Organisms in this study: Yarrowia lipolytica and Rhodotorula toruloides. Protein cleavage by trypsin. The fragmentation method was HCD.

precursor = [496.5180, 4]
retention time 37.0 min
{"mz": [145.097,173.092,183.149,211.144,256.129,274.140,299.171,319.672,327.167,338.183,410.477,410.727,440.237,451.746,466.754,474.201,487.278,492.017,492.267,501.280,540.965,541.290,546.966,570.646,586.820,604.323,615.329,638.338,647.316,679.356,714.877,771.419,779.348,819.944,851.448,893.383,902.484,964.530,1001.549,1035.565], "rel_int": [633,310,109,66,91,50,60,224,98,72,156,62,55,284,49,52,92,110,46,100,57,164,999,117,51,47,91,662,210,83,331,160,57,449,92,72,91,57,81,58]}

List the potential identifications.
TATAPLAQGHALNVPTHQR
ID confidence: 99%

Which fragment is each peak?
- a2, 145.097
- b2, 173.092
- int. PL-28, 183.149
- int. PL, 211.144
- b3-18, 256.129
- b3, 274.140
- int. ALN, 299.171
- y5^2+, 319.672
- b4-18, 327.167
- y3, 440.237
- parent-18^4+, 492.017
- parent-17^4+, 492.267
- y4, 541.290
- y15^3+, 546.966
- y16^3+, 570.646
- y10^2+, 586.820
- y17^3+, 604.323
- y11^2+, 615.329
- y5, 638.338
- y12^2+, 679.356
- y13^2+, 714.877
- y14^2+, 771.419
- y15^2+, 819.944
- y7, 851.448
- y8, 964.530
- y9, 1035.565

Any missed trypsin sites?
Count: 0.

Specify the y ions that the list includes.
y3, y4, y5, y7, y8, y9, y10, y11, y12, y13, y14, y15, y16 and y17.

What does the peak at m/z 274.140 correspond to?
m/z 274.140, ion b3, the first 3 residues (TAT), charge 1+.